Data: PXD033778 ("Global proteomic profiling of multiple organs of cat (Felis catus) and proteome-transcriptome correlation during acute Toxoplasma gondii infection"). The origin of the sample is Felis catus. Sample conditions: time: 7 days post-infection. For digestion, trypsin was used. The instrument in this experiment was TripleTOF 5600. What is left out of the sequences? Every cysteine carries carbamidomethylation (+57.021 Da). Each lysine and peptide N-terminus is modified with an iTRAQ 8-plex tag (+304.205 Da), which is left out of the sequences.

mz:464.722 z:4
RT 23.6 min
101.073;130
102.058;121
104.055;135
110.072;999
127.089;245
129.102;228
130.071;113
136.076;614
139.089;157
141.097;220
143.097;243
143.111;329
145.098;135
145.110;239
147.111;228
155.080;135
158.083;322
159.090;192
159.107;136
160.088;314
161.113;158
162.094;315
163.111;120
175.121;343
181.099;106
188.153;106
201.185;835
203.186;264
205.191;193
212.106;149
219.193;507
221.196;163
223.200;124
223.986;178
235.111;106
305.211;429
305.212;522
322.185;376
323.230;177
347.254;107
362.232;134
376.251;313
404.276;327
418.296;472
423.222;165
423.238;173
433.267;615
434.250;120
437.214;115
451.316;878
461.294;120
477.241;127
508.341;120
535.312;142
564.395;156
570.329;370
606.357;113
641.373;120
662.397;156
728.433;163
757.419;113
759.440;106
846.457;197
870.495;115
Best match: QHAFGMAENEDFR
Match confidence: 98%
Modifications: only the fixed ones
Molecular formula: C73[13C]7H118N23[15N]O25S
Monoisotopic mass: 1854.8626 Da
Cleavages seen: 7 of 12
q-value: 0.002
Protein: Synapsin II (SYN2, A0ABI7WQI1)
Protein positions: 192-204
Species: Felis catus
Order taken from the database: F4-G5, M6-E10
Peaks accounted for: H immonium = 110.072, b1+ = 433.267, whole tag = 305.212, y2+ = 322.185, b2+ = 570.329, y1+ = 175.121, b5++ = 423.238, M immonium = 104.055, b3+ = 641.373, y3+ = 437.214